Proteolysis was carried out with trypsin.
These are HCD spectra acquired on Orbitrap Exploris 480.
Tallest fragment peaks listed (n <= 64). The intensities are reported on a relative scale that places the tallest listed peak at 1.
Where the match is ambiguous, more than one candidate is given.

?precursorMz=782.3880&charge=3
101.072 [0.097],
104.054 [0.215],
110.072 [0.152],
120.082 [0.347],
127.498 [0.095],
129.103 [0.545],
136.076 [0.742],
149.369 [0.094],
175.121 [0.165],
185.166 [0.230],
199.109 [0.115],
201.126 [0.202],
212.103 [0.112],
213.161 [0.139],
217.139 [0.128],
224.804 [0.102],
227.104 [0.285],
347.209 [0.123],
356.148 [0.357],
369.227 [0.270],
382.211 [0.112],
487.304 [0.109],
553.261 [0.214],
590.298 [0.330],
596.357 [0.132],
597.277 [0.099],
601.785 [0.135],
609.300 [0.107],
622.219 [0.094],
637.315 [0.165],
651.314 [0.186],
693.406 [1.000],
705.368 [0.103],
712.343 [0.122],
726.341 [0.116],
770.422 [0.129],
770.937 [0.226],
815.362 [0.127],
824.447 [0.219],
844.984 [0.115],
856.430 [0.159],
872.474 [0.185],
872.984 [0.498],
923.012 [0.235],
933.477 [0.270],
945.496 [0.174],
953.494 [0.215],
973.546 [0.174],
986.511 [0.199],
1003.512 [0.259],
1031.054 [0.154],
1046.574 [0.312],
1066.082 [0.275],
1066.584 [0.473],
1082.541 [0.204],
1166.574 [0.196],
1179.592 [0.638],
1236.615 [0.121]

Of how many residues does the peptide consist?
It contains 20 residues.

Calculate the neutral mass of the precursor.
First m/z − 1.00728, then × 3: 2344.142 Da.

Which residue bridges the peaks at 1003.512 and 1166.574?
Between the peaks lies a gap of 163.062, matching tyrosine (Y), for which the residue mass is 163.063.

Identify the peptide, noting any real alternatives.
MLGPNITEFYPEEMPNLPPR (prob. 99%)

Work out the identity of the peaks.
| m/z | ion |
|---|---|
| 175.121 | y1 +R |
| 369.227 | y3 +PP |
| 596.357 | y5 +NL |
| 693.406 | y6 +P |
| 347.209 | y6 2+ |
| 824.447 | y7 +M |
| 953.494 | y8 +E |
| 1082.541 | y9 +E |
| 1179.592 | y10 +P |
| 590.298 | y10 2+ |
| 856.430 | b8 |
| 1003.512 | b9 +F |
| 1166.574 | b10 +Y |
| 217.139 | a2 |
| 199.109 | int. PE-CO |
| 212.103 | int. PN |
| 227.104 | int. PE |
| 356.148 | int. PEE |
| 382.211 | int. LGPN |
| 104.054 | M immonium |
| 120.082 | F immonium |
| 136.076 | Y immonium |

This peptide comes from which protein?
NADH-quinone oxidoreductase subunit I (nuoI, A0A8S0W9L9), residues 17 to 36.

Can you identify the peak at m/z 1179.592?
Ion y10 is the peak at m/z 1179.592: the last 10 residues (PEEMPNLPPR), charge 1+.